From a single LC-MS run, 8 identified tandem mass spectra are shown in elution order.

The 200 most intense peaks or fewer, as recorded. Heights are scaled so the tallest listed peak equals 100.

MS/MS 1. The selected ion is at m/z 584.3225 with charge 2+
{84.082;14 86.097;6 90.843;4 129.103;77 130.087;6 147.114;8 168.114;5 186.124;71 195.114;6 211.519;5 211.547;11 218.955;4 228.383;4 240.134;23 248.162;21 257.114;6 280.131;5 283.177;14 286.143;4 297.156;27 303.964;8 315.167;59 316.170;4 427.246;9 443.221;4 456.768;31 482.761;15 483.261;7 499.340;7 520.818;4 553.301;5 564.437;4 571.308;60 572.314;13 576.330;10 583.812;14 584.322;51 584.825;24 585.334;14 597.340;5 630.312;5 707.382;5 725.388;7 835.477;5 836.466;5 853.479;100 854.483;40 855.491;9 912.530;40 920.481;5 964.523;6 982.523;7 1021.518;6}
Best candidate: GKEPGKPPETK
Est. probability: 0.99
Backbone bonds with an ion: 5 of 10 | Organism: Mus musculus | Residues whose order the peaks leave open: G1-K2, P4-K6, P7-E9
Peak annotations:
84.08,imm. K-NH3
129.10,y1-H2O
130.09,y1-NH3
147.11,y1
168.11,b2-H2O
186.12,b2
195.11,internal-PP
248.16,y2
283.18,internal-PGK
297.16,b3-H2O
315.17,b3
316.17,b3+i
427.25,y8²⁺
482.76,y9-H2O²⁺
483.26,y9-H2O²⁺+i
553.30,y5-H2O
571.31,y5
572.31,y5+i
584.32,precursor²⁺
584.83,precursor²⁺+i
597.34,b6
835.48,y8-H2O
836.47,y8-NH3
853.48,y8
854.48,y8+i
855.49,y8+2i
920.48,b9
964.52,y9-H2O
982.52,y9
1021.52,b10

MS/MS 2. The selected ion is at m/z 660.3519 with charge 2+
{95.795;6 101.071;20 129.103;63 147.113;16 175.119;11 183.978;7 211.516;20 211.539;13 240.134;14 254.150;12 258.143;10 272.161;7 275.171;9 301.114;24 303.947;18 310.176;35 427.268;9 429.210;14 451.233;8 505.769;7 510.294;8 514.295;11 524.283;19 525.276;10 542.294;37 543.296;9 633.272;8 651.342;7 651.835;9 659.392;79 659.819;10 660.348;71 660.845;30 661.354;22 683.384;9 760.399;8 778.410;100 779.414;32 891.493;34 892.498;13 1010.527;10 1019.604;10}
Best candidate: DGQKLPAGKDYK
Est. probability: 0.90
Backbone bonds with an ion: 5 of 11 | Organism: Mus musculus | Residues whose order the peaks leave open: D1-Q3, P6-D10
Peak annotations:
101.07,imm. Q
129.10,y1-H2O
147.11,y1
301.11,b3
310.18,y2
427.27,internal-GQKL
429.21,b4
505.77,b10²⁺
510.29,y9²⁺
514.30,a5
524.28,b5-H2O
542.29,b5
543.30,b5+i
651.34,precursor-H2O²⁺
651.84,precursor-NH3²⁺
660.35,precursor²⁺
660.85,precursor²⁺+i
760.40,y7-H2O
778.41,y7
779.41,y7+i
891.49,y8
892.50,y8+i
1010.53,b10

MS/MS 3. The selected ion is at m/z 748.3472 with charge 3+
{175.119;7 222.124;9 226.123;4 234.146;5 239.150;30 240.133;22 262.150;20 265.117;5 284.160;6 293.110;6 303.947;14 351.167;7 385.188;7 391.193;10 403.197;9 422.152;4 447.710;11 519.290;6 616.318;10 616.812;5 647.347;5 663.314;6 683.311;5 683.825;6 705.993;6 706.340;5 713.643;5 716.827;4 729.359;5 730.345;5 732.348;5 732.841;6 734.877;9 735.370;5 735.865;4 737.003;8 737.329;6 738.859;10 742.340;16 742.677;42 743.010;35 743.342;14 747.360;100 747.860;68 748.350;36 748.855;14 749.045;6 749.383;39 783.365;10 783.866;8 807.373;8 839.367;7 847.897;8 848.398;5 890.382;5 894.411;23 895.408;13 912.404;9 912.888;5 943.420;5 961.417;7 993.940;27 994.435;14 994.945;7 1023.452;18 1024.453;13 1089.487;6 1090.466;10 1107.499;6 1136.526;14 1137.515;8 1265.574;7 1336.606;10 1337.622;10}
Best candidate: QKYEETQAELESC(+57.02)QKESR
Est. probability: 0.99
Backbone bonds with an ion: 16 of 17 | Organism: Mus musculus | Residues whose order the peaks leave open: Q1-K2
Peak annotations:
175.12,y1
239.15,b2-H2O
240.13,b2-NH3
262.15,y2
391.19,y3
403.20,b3-NH3
422.15,internal-YEE
447.71,y7²⁺
519.29,y4
647.35,y5
732.84,y12²⁺
742.34,precursor-H2O³⁺
742.68,precursor-NH3³⁺
743.01,precursor-NH3³⁺+i
743.34,precursor-NH3³⁺+2i
748.35,precursor³⁺
783.37,y13²⁺
783.87,y13²⁺+i
807.37,y6
839.37,y14-NH3²⁺
847.90,y14²⁺
848.40,y14²⁺+i
890.38,b7-NH3
894.41,y7
895.41,y7+i
912.40,y15²⁺
961.42,b8-NH3
993.94,y16²⁺
994.44,y16²⁺+i
994.95,y16²⁺+2i
1023.45,y8
1024.45,y8+i
1089.49,b9-H2O
1090.47,b9-NH3
1107.50,b9
1136.53,y9
1265.57,y10
1336.61,y11

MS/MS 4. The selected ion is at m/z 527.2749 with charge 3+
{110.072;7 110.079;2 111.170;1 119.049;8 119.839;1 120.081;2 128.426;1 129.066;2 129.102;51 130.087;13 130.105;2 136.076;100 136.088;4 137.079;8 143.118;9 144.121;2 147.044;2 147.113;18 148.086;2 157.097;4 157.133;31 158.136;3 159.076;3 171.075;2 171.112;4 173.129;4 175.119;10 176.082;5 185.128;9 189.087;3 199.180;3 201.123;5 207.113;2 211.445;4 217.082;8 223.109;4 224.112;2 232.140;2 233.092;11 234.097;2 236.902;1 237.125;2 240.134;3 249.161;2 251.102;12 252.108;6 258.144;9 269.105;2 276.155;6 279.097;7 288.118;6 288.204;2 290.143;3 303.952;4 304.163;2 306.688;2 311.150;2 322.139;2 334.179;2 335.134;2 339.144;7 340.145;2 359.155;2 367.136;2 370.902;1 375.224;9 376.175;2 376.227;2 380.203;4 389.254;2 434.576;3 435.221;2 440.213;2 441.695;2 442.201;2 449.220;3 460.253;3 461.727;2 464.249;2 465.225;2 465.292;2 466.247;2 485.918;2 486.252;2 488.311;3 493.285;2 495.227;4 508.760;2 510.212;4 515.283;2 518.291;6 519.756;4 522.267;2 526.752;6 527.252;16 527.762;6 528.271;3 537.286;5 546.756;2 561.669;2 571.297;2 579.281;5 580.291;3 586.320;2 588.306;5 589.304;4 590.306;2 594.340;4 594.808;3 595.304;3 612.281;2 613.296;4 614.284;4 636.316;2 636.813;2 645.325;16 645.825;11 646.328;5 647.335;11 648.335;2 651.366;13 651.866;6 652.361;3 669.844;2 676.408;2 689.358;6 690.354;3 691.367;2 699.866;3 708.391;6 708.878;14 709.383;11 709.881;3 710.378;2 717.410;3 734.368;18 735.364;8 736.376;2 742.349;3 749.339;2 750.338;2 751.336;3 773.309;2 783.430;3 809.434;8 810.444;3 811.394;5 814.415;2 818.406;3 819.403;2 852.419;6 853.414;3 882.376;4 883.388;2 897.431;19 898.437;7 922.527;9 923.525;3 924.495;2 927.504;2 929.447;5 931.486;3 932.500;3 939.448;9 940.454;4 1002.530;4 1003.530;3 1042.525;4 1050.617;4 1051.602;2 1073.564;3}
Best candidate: YDGGHKLTGYIVEK
Est. probability: 0.99
Backbone bonds with an ion: 12 of 13 | Organism: Mus musculus | Residues whose order the peaks leave open: none
Peak annotations:
110.07,imm. H
129.10,y1-H2O
130.09,y1-NH3
130.11,y1-H2O+i
136.08,imm. Y
137.08,imm. Y+i
147.11,y1
251.10,a2
252.11,internal-GGH
258.14,y2-H2O
276.16,y2
279.10,b2
322.14,internal-TGY
367.14,internal-DGGH
375.22,y3
376.23,y3+i
380.20,internal-GGHK
434.58,y12³⁺
435.22,internal-LTGY
465.23,b9²⁺
488.31,y4
546.76,b10²⁺
594.34,y10²⁺
651.37,y5
691.37,y6-NH3
699.87,y13-H2O²⁺
708.39,y6
708.88,y13²⁺
709.38,y13²⁺+i
709.88,y13²⁺+2i
710.38,y13²⁺+3i
809.43,y7
810.44,y7+i
922.53,y8
923.53,y8+i
929.45,b9
1050.62,y9

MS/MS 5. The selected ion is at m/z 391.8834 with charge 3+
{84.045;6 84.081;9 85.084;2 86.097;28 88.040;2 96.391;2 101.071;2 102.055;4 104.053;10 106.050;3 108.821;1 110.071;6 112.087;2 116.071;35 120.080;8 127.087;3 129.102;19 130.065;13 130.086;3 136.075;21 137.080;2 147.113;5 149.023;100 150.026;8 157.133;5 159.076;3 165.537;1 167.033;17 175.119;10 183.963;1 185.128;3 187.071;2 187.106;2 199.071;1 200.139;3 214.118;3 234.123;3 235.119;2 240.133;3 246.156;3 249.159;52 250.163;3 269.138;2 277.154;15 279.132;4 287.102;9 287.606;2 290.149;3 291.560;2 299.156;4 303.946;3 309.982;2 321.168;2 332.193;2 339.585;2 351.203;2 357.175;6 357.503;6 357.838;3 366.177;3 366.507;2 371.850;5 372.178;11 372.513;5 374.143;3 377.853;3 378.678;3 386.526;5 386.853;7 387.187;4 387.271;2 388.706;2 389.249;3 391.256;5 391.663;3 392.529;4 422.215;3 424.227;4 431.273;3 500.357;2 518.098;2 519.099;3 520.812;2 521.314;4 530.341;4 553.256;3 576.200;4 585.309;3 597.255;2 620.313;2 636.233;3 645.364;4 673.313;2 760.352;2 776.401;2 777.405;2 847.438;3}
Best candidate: VNLAMDVGKAR
Est. probability: 0.90
Backbone bonds with an ion: 8 of 10 | Organism: Mus musculus | Residues whose order the peaks leave open: V1-N2, G8-K9
Peak annotations:
84.08,imm. K-NH3
85.08,imm. K-NH3+i
86.10,imm. L/I
88.04,imm. D
104.05,imm. M
112.09,imm. R-NH3
175.12,y1
214.12,b2
246.16,y2
388.71,y7²⁺
424.23,y8²⁺
431.27,y4
530.34,y5
645.36,y6
776.40,y7
777.41,y7+i
847.44,y8

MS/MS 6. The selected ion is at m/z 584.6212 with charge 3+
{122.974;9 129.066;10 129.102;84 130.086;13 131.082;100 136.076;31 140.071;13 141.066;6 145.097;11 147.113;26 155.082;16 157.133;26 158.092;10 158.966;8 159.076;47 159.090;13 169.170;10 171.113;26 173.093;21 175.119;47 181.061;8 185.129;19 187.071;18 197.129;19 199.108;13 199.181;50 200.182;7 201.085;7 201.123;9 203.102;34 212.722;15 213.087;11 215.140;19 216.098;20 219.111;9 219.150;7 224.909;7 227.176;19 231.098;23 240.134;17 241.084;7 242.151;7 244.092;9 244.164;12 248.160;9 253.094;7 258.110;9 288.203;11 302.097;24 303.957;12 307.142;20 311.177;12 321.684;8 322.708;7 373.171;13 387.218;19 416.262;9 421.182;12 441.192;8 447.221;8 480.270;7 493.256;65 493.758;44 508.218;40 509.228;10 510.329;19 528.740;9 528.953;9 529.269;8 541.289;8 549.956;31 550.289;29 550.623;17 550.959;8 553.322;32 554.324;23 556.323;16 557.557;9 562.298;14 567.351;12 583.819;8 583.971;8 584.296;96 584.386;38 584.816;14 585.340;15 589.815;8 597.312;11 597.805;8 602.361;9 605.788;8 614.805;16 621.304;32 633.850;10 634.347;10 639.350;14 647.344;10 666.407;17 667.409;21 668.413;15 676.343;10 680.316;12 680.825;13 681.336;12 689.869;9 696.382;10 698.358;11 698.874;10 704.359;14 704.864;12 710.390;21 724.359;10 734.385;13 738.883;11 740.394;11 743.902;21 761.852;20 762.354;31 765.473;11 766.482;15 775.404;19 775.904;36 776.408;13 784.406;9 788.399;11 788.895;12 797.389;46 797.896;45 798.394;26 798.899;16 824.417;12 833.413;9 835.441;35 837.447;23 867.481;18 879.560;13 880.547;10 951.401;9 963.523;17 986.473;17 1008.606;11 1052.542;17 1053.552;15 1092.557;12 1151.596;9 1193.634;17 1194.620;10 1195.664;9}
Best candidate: SAGEDVTEKTLLSNC(+57.02)K
Est. probability: 0.99
Backbone bonds with an ion: 13 of 15 | Organism: Mus musculus | Residues whose order the peaks leave open: S1-A2, D5-V6
Peak annotations:
129.10,y1-H2O
130.09,y1-NH3
131.08,a2
141.07,b2-H2O
147.11,y1
159.08,b2
216.10,b3
258.11,internal-AGE
302.10,internal-GED
307.14,y2
421.18,y3
508.22,y4
597.31,y10²⁺
621.30,y5
704.36,y12²⁺
704.86,y12²⁺+i
734.39,y6
788.40,y14-H2O²⁺
788.90,y14-H2O²⁺+i
797.39,y14²⁺
797.90,y14²⁺+i
798.39,y14²⁺+2i
798.90,y14²⁺+3i
835.44,y7
963.52,y8
1092.56,y9
1193.63,y10

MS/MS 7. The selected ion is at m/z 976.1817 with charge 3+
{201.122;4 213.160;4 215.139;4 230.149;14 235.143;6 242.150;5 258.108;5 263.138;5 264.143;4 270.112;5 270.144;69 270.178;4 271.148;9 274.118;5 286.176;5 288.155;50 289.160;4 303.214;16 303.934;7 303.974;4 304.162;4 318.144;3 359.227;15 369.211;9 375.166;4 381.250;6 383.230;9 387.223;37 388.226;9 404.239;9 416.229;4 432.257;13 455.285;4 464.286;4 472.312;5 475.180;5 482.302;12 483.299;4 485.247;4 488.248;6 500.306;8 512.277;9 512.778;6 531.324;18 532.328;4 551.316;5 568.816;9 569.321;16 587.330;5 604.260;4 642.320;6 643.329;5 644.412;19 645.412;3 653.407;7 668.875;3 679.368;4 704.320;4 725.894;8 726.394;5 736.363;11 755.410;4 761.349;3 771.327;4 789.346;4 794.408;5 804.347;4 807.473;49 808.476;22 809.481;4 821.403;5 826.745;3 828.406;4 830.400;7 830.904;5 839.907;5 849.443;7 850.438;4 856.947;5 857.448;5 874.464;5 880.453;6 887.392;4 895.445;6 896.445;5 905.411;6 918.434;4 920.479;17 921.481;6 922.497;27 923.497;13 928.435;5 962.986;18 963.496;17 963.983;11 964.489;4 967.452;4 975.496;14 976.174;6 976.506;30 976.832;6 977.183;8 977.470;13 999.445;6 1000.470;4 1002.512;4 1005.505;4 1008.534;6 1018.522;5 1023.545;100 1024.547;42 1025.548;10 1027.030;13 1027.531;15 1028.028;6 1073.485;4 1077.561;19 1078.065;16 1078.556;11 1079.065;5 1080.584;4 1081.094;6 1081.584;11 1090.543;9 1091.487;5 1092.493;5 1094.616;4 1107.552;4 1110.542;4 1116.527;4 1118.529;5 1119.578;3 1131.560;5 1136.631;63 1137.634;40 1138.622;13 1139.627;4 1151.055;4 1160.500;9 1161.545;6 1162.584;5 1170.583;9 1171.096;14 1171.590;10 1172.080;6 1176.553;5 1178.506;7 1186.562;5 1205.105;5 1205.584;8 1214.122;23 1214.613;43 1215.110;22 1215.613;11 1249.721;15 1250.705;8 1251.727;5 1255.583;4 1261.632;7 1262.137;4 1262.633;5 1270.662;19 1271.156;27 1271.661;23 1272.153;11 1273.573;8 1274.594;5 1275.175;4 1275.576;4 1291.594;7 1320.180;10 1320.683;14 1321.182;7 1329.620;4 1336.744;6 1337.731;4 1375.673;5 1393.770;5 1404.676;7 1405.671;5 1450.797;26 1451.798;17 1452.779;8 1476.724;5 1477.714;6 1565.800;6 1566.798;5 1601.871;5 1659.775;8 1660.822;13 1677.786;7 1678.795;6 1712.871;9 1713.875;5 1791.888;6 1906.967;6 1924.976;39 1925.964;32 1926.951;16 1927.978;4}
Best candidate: TSVVLSWTKPDFDGGSIITDYLVERK
Est. probability: 0.99
Backbone bonds with an ion: 21 of 25 | Organism: Mus musculus | Residues whose order the peaks leave open: T1-V3, P10-D11, R25-K26
Peak annotations:
201.12,internal-LS
213.16,internal-VL
215.14,internal-IT
230.15,internal-TK
270.14,b3-H2O
271.15,b3-H2O+i
274.12,internal-SW
286.18,internal-SVV
288.16,b3
289.16,b3+i
303.21,y2
359.23,a4
369.21,b4-H2O
375.17,internal-SWT
387.22,b4
388.23,b4+i
404.24,y6²⁺
416.23,internal-WTK
432.26,y3
472.31,a5
475.18,internal-PDFD
482.30,b5-H2O
488.25,internal-LSWT
500.31,b5
512.28,y8²⁺
512.78,y8²⁺+i
531.32,y4
532.33,y4+i
568.82,y9²⁺
569.32,b6-H2O
587.33,b6
644.41,y5
645.41,y5+i
668.88,y11²⁺
725.89,y13²⁺
726.39,y13²⁺+i
755.41,b7-H2O
807.47,y6
808.48,y6+i
809.48,y6+2i
830.40,b16-H2O²⁺
830.90,b16-H2O²⁺+i
856.95,y15²⁺
857.45,y15²⁺+i
874.46,b8
922.50,y7
923.50,y7+i
962.99,y17²⁺
963.50,y17²⁺+i
976.17,precursor³⁺
1018.52,y18-NH3²⁺
1023.55,y8
1024.55,y8+i
1025.55,y8+2i
1027.03,y18²⁺
1027.53,y18²⁺+i
1028.03,y18²⁺+2i
1077.56,y19²⁺
1078.07,y19²⁺+i
1081.58,b10-H2O
1136.63,y9
1137.63,y9+i
1170.58,y20²⁺
1205.11,y21-H2O²⁺
1205.58,y21-NH3²⁺
1214.12,y21²⁺
1214.61,y21²⁺+i
1215.11,y21²⁺+2i
1215.61,y21²⁺+3i
1249.72,y10
1261.63,y22-H2O²⁺
1262.14,y22-H2O²⁺+i
1262.63,y22-H2O²⁺+2i
1270.66,y22²⁺
1271.16,y22²⁺+i
1271.66,y22²⁺+2i
1272.15,y22²⁺+3i
1320.18,y23²⁺
1320.68,y23²⁺+i
1321.18,y23²⁺+2i
1336.74,y11
1393.77,y12
1450.80,y13
1451.80,y13+i
1476.72,b13
1565.80,y14
1566.80,y14+i
1659.78,b16-H2O
1677.79,b16
1678.80,b16+i
1712.87,y15
1713.88,y15+i
1906.97,y17-H2O
1924.98,y17
1925.96,y17+i

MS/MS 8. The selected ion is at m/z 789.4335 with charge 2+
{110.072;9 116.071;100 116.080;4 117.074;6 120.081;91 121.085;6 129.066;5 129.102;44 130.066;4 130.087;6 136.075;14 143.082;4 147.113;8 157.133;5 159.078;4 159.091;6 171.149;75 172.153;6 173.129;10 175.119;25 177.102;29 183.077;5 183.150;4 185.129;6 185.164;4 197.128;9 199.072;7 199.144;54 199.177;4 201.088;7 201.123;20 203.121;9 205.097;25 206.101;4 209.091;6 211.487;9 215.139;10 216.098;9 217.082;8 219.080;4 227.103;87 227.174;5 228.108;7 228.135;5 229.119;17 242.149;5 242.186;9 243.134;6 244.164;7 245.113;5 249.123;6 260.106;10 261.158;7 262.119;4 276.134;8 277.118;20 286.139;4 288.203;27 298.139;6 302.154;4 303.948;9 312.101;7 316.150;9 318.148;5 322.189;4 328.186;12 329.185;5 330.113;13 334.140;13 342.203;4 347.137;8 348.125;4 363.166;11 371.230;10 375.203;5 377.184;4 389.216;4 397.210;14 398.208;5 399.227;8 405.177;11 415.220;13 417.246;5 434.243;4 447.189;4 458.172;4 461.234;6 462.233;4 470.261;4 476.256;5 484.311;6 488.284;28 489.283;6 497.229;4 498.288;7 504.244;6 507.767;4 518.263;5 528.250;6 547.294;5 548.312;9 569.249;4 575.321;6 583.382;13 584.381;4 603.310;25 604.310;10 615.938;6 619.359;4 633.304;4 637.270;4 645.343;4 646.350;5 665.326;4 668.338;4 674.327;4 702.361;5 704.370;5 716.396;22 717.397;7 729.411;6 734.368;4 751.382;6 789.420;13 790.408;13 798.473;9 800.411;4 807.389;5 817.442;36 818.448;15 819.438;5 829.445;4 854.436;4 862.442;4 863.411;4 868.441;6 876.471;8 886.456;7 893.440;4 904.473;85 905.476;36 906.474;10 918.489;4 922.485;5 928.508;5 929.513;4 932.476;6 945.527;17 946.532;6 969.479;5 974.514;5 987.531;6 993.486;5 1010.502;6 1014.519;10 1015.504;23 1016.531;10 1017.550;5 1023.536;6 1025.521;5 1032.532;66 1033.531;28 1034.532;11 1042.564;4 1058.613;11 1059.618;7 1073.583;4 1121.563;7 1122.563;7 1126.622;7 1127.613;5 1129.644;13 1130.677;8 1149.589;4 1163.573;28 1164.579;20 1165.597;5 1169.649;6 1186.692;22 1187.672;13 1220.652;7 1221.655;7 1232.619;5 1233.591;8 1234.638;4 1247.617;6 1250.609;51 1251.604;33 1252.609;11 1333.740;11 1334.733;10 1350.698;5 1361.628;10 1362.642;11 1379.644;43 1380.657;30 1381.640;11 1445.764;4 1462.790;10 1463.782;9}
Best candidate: LKEIVTNFLAGFEP
Est. probability: 0.99
Backbone bonds with an ion: 11 of 13 | Organism: Mus musculus | Residues whose order the peaks leave open: L1-K2, T6-N7
Peak annotations:
116.07,y1
117.07,y1+i
120.08,imm. F
121.09,imm. F+i
227.10,y2-H2O
228.11,y2-H2O+i
242.15,internal-LAG
242.19,b2
245.11,y2
276.13,internal-AGF
334.14,internal-GFE
342.20,internal-EIV
363.17,internal-TNF
371.23,b3
375.20,internal-NFL
389.22,internal-FLAG
405.18,internal-AGFE
462.23,internal-VTNF
484.31,b4
583.38,b5
584.38,b5+i
798.47,b7
928.51,b8-NH3
929.51,b8-NH3+i
945.53,b8
946.53,b8+i
1058.61,b9
1059.62,b9+i
1129.64,b10
1169.65,b11-NH3
1186.69,b11
1333.74,b12
1334.73,b12+i
1445.76,b13-NH3
1462.79,b13
1463.78,b13+i
Likely interfering peptide: VVESMQSTLDAEIR (2+), giving y1 175.12, b2 199.14, y2 288.20, b3 328.19, b4 415.22, y3 417.25, y4 488.28, y5 603.31, y6 716.40, y7 817.44, y8 904.47, y9 1032.53, y10 1163.57, y11 1250.61, y12 1379.64

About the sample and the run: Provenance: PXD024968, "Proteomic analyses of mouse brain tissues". The sample material stems from Mus musculus. Cleavage enzyme: trypsin. These are HCD spectra acquired on Q Exactive HF.